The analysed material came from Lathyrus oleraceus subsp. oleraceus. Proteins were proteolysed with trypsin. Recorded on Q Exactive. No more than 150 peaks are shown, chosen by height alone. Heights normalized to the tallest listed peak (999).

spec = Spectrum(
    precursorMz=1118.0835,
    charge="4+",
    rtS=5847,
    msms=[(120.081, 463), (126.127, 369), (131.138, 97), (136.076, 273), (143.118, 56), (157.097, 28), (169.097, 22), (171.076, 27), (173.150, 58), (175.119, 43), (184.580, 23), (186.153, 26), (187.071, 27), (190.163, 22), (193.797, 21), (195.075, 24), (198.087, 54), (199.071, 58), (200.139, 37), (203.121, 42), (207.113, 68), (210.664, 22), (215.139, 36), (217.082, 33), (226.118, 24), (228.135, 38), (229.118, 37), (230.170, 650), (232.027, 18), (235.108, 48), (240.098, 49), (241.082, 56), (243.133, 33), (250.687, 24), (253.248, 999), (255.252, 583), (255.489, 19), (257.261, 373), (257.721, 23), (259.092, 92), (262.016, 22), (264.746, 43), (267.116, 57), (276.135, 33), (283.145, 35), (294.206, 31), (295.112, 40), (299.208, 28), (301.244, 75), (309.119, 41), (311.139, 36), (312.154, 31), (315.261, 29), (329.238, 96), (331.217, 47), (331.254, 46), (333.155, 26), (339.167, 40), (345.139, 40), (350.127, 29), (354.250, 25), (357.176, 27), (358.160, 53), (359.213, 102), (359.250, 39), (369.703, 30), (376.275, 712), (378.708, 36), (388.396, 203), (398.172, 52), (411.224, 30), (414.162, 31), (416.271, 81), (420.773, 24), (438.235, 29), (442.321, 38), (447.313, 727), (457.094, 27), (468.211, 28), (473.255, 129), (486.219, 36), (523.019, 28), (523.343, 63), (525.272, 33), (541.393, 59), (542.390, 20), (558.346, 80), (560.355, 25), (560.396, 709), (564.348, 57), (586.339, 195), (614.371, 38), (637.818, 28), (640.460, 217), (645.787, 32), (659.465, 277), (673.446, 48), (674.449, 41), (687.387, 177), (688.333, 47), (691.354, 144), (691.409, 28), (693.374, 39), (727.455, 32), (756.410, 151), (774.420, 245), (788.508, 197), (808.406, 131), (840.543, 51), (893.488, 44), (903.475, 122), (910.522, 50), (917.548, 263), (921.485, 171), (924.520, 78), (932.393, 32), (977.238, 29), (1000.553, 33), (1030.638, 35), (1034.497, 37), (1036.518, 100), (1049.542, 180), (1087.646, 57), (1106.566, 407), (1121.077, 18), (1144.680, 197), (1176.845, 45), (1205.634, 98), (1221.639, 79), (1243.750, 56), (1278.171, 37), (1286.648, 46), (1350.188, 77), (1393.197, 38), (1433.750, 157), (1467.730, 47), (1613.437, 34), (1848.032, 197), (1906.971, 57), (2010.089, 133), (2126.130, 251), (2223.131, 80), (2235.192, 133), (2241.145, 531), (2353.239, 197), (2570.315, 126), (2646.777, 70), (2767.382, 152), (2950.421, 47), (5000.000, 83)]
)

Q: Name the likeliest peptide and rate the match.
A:
- [TMT6plex]-ENITSFQGVLDGK[TMT6plex]YDDLSEQSFYMVGGIEEVIAK[TMT6plex] - very strong

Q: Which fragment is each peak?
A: y1 = 376.275 | y2 = 447.313 | y3 = 560.396 | y4 = 659.465 | y5 = 788.508 | y6 = 917.548 | y7 = 1030.638 | y8 = 1087.646 | y9 = 1144.680 | y10 = 1243.750 | b1 = 359.213 | b2 = 473.255 | b3 = 586.339 | b4 = 687.387 | b5 = 774.420 | b6 = 921.485 | b7 = 1049.542 | b8 = 1106.566 | b9 = 1205.634 | b11 = 1433.750 | b13 = 1848.032 | b13 2+ = 924.520 | b15 = 2126.130 | b16 = 2241.145 | b16 2+ = 1121.077 | b19 = 2570.315 | b21 2+ = 1393.197 | y1-NH3 = 359.250 | y3-H2O = 542.390 | b5-H2O = 756.410 | b6-H2O = 903.475 | b16-H2O = 2223.131 | b21-H2O = 2767.382 | a1 = 331.217 | a3 = 558.346 | a6 = 893.488 | int GV = 157.097 | int SE-H2O = 199.071 | int NI-CO = 200.139 | int SF-CO = 207.113 | int IT = 215.139 | int SE = 217.082 | int NI = 228.135 | int LD = 229.118 | int SF = 235.108 | int EE-H2O = 241.082 | int IE = 243.133 | int EE = 259.092 | int YM-CO = 267.116 | int FQ = 276.135 | int FY-CO = 283.145 | int YM = 295.112 | int FY = 311.139 | int FQG = 333.155 | int SEQ = 345.139 | int GGIE = 357.176 | int EEV = 358.160 | int SFY = 398.172 | int DGK[TMT6plex]Y = 693.374 | immonium F = 120.081 | immonium Y = 136.076 | cleaved tag = 230.170 | reporter = 126.127 | reporter = 131.138

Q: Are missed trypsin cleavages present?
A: Missed after K13; count 1.